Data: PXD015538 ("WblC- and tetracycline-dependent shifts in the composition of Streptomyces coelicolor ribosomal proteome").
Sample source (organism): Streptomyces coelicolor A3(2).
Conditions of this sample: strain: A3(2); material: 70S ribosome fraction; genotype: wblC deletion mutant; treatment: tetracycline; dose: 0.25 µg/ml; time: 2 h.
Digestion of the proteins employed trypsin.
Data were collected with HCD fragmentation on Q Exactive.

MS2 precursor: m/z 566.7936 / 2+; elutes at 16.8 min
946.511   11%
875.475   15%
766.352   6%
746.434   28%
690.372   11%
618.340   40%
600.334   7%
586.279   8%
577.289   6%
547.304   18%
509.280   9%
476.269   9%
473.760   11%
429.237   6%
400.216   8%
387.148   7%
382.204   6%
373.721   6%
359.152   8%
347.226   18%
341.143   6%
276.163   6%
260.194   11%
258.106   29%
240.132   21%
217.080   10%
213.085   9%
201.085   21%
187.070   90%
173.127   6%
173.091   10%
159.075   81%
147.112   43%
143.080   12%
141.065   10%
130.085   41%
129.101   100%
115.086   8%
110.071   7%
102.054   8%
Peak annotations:
* 147.112 = y1 +K
* 260.194 = y2 +L
* 347.226 = y3 +S
* 476.269 = y4 +E
* 547.304 = y5 +A
* 618.340 = y6 +A
* 746.434 = y7 +K
* 373.721 = y7 2+
* 875.475 = y8 +E
* 946.511 = y9 +A
* 473.760 = y9 2+
* 509.280 = y10 2+ +A
* 187.070 = b2 +DA
* 258.106 = b3 +A
* 387.148 = b4 +E
* 586.279 = b6 +KA
* 129.101 = y1-H2O
* 130.085 = y1-NH3
* 600.334 = y6-H2O
* 429.237 = y8-H2O 2+
* 159.075 = a2
* 359.152 = a4
* 115.086 = AA-CO internal
* 143.080 = AA internal
* 173.091 = AE-CO internal
* 201.085 = AE internal
* 217.080 = ES internal
* 400.216 = AAEK internal
* 102.054 = imm E
Assignment: DAAEKAAESLK, probability 99%
Theoretical neutral mass: 1131.5772 Da
Precursor mass error: -4.0 ppm
Matched intensity: 88%
Protein: Large ribosomal subunit protein bL12 (rplL, P41102)
Position in protein: 108-118
Residues whose order the peaks leave open: none